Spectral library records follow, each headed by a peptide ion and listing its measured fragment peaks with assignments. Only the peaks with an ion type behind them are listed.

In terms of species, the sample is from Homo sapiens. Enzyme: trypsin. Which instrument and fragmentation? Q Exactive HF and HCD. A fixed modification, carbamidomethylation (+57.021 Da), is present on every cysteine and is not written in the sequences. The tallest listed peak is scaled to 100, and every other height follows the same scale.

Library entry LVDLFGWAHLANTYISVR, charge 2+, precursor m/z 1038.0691
159.091	16	imm(W)
175.119	18	y1
185.164	16	a2
328.187	60	b3
361.220	20	y3
587.326	17	y10++
817.923	16	y14++
852.459	27	y7
874.471	23	y15++
923.495	79	y8
931.991	14	y16++
1152.626	16	b10
1173.642	100	y10
1244.680	93	y11
1430.769	29	y12
1487.779	69	y13
1634.848	31	y14
Reliability: 90%

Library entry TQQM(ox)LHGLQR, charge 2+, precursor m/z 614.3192
86.097	28	imm(L/I)
101.071	32	imm(Q)
104.053	18	imm(M)
110.072	15	imm(H)
175.119	80	y1
212.104	19	b2-H2O
230.114	93	b2
358.174	22	b3
473.284	82	y4
491.253	34	y8-NH3++
505.207	17	b4
582.318	100	precursor-CH4SO++
610.343	92	y5
723.427	52	y6
806.465	47	y7-CH4SO
870.463	28	y7
934.524	73	y8-CH4SO
998.519	43	y8
Reliability: 99%

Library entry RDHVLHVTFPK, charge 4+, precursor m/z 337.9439
110.072	100	imm(H)
120.081	46	imm(F)
129.102	31	y1-H2O
130.087	12	y1-NH3
147.113	21	y1
244.141	13	a2
244.166	50	y2
272.136	11	b2
320.179	11	b8+++
379.708	36	b6++
391.234	12	y3
409.194	16	b3
470.758	20	b8-H2O++
479.764	10	b8++
492.285	13	y4
508.265	12	b4
593.354	11	a5
621.347	44	b5
Reliability: 99%